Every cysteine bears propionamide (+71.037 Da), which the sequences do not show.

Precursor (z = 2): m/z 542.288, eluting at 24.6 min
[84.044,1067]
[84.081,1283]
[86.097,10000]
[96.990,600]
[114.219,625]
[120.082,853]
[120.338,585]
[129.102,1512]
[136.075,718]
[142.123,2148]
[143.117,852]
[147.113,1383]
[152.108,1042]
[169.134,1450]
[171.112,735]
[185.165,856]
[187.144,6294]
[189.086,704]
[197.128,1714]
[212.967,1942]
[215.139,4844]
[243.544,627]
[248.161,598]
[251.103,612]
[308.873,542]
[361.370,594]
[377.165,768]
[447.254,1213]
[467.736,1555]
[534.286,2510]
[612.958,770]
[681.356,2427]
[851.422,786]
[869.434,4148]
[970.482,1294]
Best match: LTSTFSAQTK
Confidence: 99%
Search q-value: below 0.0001 | Protein: Diaphanous related formin 1 (DIAPH1, A0ABI0NVG4) | Position in protein: 792-801 | Organism: Bos taurus | Neutral mass: 1082.561 Da | Residues whose order the peaks leave open: S3-T4, A7-Q8
Labelled peaks:
ion	m/z
immonium L/I	86.097
a2	187.144
b2	215.139
y8	869.434
y5	534.286
y6	681.356
b2-H2O	197.128
y1-H2O	129.102
y1	147.113
y9	970.482
immonium K-NH3	84.081
y4	447.254
immonium Q-NH3	84.044
immonium F	120.082
y8-H2O	851.422
TS internal	189.086
y2	248.161

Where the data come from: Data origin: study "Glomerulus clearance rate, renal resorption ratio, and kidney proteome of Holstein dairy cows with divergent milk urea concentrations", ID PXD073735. Material from Bos taurus was analysed. The sample: strain: German Holstein; material: kidney cortex and medulla; medium: total mixed ration, 15% crude protein. Digestion of the proteins employed trypsin. MS instrument: Q Exactive HF.